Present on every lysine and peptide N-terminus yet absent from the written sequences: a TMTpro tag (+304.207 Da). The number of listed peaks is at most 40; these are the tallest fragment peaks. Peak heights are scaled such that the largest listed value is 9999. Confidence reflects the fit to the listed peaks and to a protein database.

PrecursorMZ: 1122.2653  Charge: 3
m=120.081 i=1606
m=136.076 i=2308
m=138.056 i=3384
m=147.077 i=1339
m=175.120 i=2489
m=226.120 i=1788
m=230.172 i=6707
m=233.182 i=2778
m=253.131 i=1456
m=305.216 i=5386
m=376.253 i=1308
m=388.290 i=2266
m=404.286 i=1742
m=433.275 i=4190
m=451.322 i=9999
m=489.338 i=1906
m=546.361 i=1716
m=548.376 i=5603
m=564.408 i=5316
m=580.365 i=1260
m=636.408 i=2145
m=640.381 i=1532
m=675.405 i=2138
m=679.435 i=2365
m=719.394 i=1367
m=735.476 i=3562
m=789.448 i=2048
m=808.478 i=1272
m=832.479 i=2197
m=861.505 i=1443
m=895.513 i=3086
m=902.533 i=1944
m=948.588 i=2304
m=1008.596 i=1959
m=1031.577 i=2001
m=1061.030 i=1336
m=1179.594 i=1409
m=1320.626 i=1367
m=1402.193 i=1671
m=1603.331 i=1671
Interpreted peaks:
* 451.322 = y1
* 305.216 = intact tag
* 564.408 = y2
* 433.275 = b1
* 895.513 = y5
* 679.435 = y3
* 136.076 = imm(Y)
* 675.405 = b3
* 789.448 = b4
* 1031.577 = b6
* 1008.596 = y6
* 902.533 = b5
* 546.361 = b2
* 808.478 = y4
Likeliest peptide: QLENLEQQKYDDEDISEDIK 0.99
PTMs: only the fixed ones; Elemental formula: C127[13C]21H237N29[15N]6O52; Mass error: +7.0 ppm; Cleavages seen: 12 of 19; Source protein: V-type proton ATPase subunit H (Atp6v1h, Q8BVE3); Location: 317-336; Observed mass: 3363.774 Da

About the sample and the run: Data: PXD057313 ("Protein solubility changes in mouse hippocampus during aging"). This one is from Mus musculus. Sample conditions: run type: fraction series; material: hippocampus; fraction: 27. Proteins were subjected to digestion with trypsin. Instrument: Orbitrap Exploris 480; fragmentation: HCD.